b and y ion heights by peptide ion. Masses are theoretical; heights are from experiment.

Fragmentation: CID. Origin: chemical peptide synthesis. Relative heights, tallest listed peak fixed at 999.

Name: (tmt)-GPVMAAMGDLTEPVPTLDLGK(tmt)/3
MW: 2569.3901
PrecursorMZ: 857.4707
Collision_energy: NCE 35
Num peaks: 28
376.28 70 y1
433.30 140 y2
483.31 50 b3
486.80 330 y7²⁺
546.38 70 y3
584.86 579 y9²⁺
614.35 70 b4
649.38 110 y10²⁺
661.41 180 y4
685.39 110 b5
699.91 110 y11²⁺
756.43 260 b6
774.49 60 y5
813.96 160 y13²⁺
842.47 40 y14²⁺
875.54 20 y6
887.47 160 b7
944.49 50 b8
972.59 589 y7
1059.52 180 b9
1071.66 20 y8
1168.71 999 y9
1172.60 120 b10
1273.65 60 b11
1297.76 70 y10
1398.80 40 y11
1402.69 270 b12
1598.81 80 b14

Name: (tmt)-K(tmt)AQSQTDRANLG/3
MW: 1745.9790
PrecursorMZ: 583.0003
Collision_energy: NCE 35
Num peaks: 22
189.12 14 y2
294.22 98 b1²⁺
329.74 113 b2²⁺
393.77 324 b3²⁺
437.28 98 b4²⁺
501.31 197 b5²⁺
530.30 436 y5
545.27 197 y10²⁺
551.83 422 b6²⁺
587.43 42 b1
609.35 999 b7²⁺
645.33 70 y6
658.47 42 b2
687.40 56 b8²⁺
722.92 42 b9²⁺
746.38 127 y7
779.94 211 b10²⁺
786.52 169 b3
874.44 56 y8
961.47 141 y9
1089.53 28 y10
1160.57 56 y11

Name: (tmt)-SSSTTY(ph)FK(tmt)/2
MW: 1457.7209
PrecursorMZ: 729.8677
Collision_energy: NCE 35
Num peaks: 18
317.20 340 b1
376.28 999 y1
404.23 330 b2
434.21 30 y4²⁺
484.74 70 y5²⁺
491.27 240 b3
523.34 440 y2
528.25 30 y6²⁺
571.77 100 y7²⁺
592.31 240 b4
693.36 609 b5
766.37 270 y3
867.42 340 y4
936.39 200 b6
968.47 529 y5
1055.50 340 y6
1083.46 849 b7
1142.53 280 y7

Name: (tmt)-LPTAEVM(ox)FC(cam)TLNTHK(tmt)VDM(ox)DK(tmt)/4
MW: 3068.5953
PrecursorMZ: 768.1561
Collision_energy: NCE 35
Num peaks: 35
343.25 214 b1
376.28 428 y1
377.19 71 y4²⁺
449.59 71 y7³⁺
521.29 71 y9³⁺
541.35 71 b3
558.98 71 y10³⁺
592.66 71 y11³⁺
605.35 143 y6²⁺
612.39 143 b4
638.34 285 y3
646.01 214 y12³⁺
673.88 357 y7²⁺
695.03 357 y13³⁺
724.40 357 y8²⁺
740.06 642 b15³⁺
741.43 999 b5
744.04 428 y14³⁺
773.09 71 b16³⁺
781.42 357 y9²⁺
837.97 285 y10²⁺
840.50 428 b6
843.76 71 y17³⁺
852.43 143 y5
860.44 143 b18³⁺
877.44 143 y18³⁺
888.49 714 y11²⁺
898.78 214 b19³⁺
909.79 357 y19³⁺
930.96 71 b14²⁺
968.51 428 y12²⁺
987.54 285 b7
1042.04 285 y13²⁺
1115.56 143 y14²⁺
1134.61 71 b8

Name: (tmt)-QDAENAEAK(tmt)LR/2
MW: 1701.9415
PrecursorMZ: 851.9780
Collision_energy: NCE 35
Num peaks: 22
358.23 38 b1
458.79 58 y6²⁺
473.26 192 b2
515.81 19 y7²⁺
544.29 38 b3
580.34 19 y8²⁺
615.85 154 y9²⁺
645.46 19 y3
673.34 173 b4
708.38 192 b9²⁺
716.50 135 y4
764.92 77 b10²⁺
787.38 999 b5
858.42 38 b6
916.58 38 y6
987.46 115 b7
1030.62 77 y7
1058.50 38 b8
1159.66 58 y8
1230.70 173 y9
1345.73 77 y10
1528.84 96 b10

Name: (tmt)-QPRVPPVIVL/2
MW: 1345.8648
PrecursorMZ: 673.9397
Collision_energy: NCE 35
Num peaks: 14
231.17 30 y2
358.23 100 b1
404.26 10 b5²⁺
452.78 50 b6²⁺
502.32 270 b7²⁺
558.86 999 b8²⁺
608.39 699 b9²⁺
611.38 40 b3
637.43 90 y6
710.45 60 b4
989.65 200 y9
1003.62 130 b7
1116.71 190 b8
1215.78 10 b9

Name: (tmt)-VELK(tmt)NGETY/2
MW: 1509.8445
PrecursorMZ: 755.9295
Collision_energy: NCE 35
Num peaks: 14
329.24 100 b1
458.28 190 b2
464.82 120 b4²⁺
521.84 170 b5²⁺
550.35 150 b6²⁺
571.37 70 b3
614.87 999 b7²⁺
665.39 470 b8²⁺
928.62 40 b4
940.49 120 y6
1042.67 10 b5
1053.58 180 y7
1182.62 200 y8
1228.73 20 b7

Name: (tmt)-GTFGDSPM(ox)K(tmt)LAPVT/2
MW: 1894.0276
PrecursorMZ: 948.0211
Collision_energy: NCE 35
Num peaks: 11
698.37 50 b9²⁺
707.36 575 b5
754.91 300 b10²⁺
790.43 999 b11²⁺
794.39 50 b6
838.96 75 b12²⁺
857.57 125 y6
888.49 225 b13²⁺
1101.65 25 y8
1188.69 225 y9
1579.86 50 b11

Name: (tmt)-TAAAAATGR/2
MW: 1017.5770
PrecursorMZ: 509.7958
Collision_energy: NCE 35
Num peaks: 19
175.12 390 y1
232.14 60 y2
273.65 50 y6²⁺
309.17 30 y7²⁺
331.22 400 b1
333.19 60 y3
344.69 80 y8²⁺
402.26 380 b2
404.23 180 y4
473.29 619 b3
475.26 220 y5
544.33 549 b4
546.30 290 y6
615.37 829 b5
617.34 509 y7
686.40 939 b6
688.37 999 y8
787.45 430 b7
844.47 340 b8

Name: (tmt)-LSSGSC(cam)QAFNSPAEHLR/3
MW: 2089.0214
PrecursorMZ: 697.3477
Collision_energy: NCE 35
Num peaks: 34
288.20 65 y2
313.17 65 y5²⁺
343.25 87 b1
361.70 174 y6²⁺
405.22 87 y7²⁺
425.26 195 y3
430.29 174 b2
462.24 130 y8²⁺
517.32 130 b3
535.77 152 y9²⁺
554.30 217 y4
571.29 195 y10²⁺
574.34 326 b4
625.34 195 y5
635.32 130 y11²⁺
661.37 652 b5
715.34 65 y12²⁺
722.39 999 y6
758.85 43 y13²⁺
787.36 43 y14²⁺
809.43 630 y7
821.40 282 b6
830.88 43 y15²⁺
874.39 65 y16²⁺
901.92 130 b15²⁺
923.47 825 y8
949.46 326 b7
958.46 369 b16²⁺
1020.50 521 b8
1070.54 391 y9
1141.57 130 y10
1167.57 195 b9
1281.61 87 b10
1368.64 87 b11